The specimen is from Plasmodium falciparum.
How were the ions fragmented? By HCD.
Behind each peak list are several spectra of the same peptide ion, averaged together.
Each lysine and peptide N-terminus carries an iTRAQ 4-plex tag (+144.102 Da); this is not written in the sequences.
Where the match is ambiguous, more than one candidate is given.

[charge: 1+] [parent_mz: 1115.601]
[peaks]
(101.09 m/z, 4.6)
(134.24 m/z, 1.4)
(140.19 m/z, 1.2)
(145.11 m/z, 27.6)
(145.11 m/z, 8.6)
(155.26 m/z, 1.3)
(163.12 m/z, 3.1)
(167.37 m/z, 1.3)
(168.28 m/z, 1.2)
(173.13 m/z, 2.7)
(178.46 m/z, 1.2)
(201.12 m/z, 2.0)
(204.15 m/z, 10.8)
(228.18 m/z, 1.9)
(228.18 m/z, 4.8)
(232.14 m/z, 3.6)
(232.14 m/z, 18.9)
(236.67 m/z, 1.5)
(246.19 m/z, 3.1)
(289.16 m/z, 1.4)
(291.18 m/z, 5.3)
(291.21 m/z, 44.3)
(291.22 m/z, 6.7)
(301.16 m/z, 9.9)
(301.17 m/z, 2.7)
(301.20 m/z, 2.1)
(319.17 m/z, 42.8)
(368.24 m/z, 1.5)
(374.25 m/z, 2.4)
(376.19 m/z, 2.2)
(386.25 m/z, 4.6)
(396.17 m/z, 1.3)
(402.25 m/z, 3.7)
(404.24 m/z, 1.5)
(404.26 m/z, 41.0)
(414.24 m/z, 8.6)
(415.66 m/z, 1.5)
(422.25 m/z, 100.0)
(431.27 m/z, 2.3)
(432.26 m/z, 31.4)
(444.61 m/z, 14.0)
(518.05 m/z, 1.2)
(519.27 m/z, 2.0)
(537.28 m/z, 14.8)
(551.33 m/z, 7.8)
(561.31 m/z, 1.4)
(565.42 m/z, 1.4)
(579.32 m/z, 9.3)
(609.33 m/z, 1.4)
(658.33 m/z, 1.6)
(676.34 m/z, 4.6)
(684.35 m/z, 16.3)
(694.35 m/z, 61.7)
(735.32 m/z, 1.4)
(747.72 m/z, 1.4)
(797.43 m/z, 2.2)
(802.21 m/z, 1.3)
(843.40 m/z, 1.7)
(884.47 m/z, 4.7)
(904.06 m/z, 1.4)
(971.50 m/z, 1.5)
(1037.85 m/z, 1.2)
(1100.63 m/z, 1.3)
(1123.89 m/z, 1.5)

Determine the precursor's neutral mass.
Mass (neutral) 1114.594 Da, computed as (m/z − 1.00728) × 1.

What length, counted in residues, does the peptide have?
It contains 7 residues.

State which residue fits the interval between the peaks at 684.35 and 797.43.
Here the gap is 113.08, a match for leucine or isoleucine (L/I) with its residue mass of 113.08.

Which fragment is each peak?
mz,ion
291.21,y1 +K
422.25,y2 +M
537.28,y3 +D
684.35,y4 +F
797.43,y5 +I
884.47,y6 +S
232.14,b1 +S
319.17,b2 +S
432.26,b3 +I
579.32,b4 +F
694.35,b5 +D
404.24,y2-H2O
519.27,y3-H2O
676.34,b5-H2O
204.15,a1
291.18,a2
404.26,a3
551.33,a4
173.13,internal-SI-CO
201.12,internal-SI
376.19,internal-IFD
145.11,cleaved tag

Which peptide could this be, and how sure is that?
SSIFDMK
Chance of being right: 99%

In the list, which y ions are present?
y1, y2, y3, y4, y5 and y6.

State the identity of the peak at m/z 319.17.
That's b2 at m/z 319.17, in other words the first 2 residues (SS), charge 1+.